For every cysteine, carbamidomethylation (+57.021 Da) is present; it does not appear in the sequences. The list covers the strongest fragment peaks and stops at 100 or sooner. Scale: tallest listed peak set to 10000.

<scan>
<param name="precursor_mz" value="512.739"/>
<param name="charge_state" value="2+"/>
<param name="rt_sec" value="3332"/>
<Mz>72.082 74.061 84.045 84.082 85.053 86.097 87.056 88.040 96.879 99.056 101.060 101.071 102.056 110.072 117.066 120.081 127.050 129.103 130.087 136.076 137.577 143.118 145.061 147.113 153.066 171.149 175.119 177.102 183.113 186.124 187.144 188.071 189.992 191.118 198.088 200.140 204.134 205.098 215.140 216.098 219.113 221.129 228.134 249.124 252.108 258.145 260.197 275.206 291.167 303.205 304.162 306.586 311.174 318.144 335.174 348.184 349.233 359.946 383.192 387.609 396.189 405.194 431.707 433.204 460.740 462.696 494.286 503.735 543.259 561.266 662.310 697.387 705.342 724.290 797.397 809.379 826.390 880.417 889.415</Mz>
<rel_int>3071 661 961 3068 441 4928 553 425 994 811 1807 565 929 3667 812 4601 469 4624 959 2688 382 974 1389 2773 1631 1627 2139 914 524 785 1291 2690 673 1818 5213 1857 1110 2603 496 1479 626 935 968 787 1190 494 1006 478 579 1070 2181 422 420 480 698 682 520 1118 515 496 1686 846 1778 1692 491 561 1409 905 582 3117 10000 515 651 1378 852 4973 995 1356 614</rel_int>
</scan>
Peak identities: {"175.119": "y1", "304.162": "y2", "433.204": "y3", "561.266": "y4", "662.310": "y5", "809.379": "y6", "405.194": "y6^2", "880.417": "y7", "145.061": "b2", "216.098": "b3", "396.189": "y6-H2O^2", "431.707": "y7-H2O^2", "127.050": "b2-H2O", "198.088": "b3-H2O", "117.066": "a2", "503.735": "p-H2O^2", "74.061": "Imm-T", "84.045": "Imm-E-H2O", "101.071": "Imm-Q", "102.056": "Imm-E", "120.081": "Imm-F"}
Possible sequences:
1) GSAFTQEER 99%
PTMs: none
Chemical formula: C42H65N13O17
Theoretical neutral mass: 1023.4621 Da
Intensity explained: 40%
Cleavages seen: 7 of 8
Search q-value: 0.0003
Source protein: NAD-dependent malic enzyme, mitochondrial (MAE1, P36013)
Location: 112-120
Taxon: Saccharomyces cerevisiae
Measured neutral mass: 1023.463 Da
Order not fixed by the main ion series: G1-S2

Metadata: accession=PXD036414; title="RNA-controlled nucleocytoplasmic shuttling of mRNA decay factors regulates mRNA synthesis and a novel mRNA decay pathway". Sample organism: Saccharomyces cerevisiae. Experimental condition: treatment: anti-FLAG pull-down (bait Xrn1-FLAG); extract: SDS-PAGE in-gel tryptic digest. Proteolytic enzyme: trypsin. Tandem mass spectra were obtained on Q Exactive by means of HCD fragmentation.